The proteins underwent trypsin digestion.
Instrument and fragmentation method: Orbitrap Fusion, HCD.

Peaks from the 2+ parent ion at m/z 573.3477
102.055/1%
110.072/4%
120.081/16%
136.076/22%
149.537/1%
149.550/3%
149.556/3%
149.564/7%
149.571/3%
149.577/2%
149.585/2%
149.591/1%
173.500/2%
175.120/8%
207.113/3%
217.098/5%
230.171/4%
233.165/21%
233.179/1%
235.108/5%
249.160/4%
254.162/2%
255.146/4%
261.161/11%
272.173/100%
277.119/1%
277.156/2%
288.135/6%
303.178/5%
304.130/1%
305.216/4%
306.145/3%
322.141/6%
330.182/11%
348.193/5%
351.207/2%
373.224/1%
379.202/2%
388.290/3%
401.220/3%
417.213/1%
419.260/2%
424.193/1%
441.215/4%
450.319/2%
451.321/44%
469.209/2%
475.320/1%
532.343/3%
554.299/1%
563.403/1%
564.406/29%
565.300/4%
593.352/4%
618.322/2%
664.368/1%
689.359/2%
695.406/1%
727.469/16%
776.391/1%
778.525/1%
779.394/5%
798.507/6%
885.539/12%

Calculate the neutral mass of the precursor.
The expression (m/z − 1.00728) × 2 evaluates to 1144.681 Da.

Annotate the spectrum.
[(451.321, "y_1"), (564.406, "y_2"), (727.469, "y_3"), (798.507, "y_4"), (885.539, "y_5"), (261.161, "b_2"), (348.193, "b_3"), (330.182, "b_3-18"), (401.220, "b_4-18"), (233.165, "a_2"), (207.113, "FS-28 internal"), (217.098, "FS-18 internal"), (235.108, "FS internal"), (249.160, "YI-28 internal"), (277.156, "YI internal"), (288.135, "FSA-18 internal"), (304.130, "SAY-18 internal"), (306.145, "FSA internal"), (322.141, "SAY internal"), (469.209, "FSAY internal"), (120.081, "F immonium"), (136.076, "Y immonium"), (305.216, "intact tag")]

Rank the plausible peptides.
IFSAYIK[+304.2071] (0.98)

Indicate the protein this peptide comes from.
Actin-related protein 2/3 complex subunit 1B (Arpc1b, Q9WV32), residues 168 to 174 (other genes whose proteins hold it: 1).

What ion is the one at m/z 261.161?
The identity of the m/z 261.161 peak is b_2: the first 2 residues (IF), charge 1+.

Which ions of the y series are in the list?
y1, y2, y3, y4 and y5.

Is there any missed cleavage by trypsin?
There are none.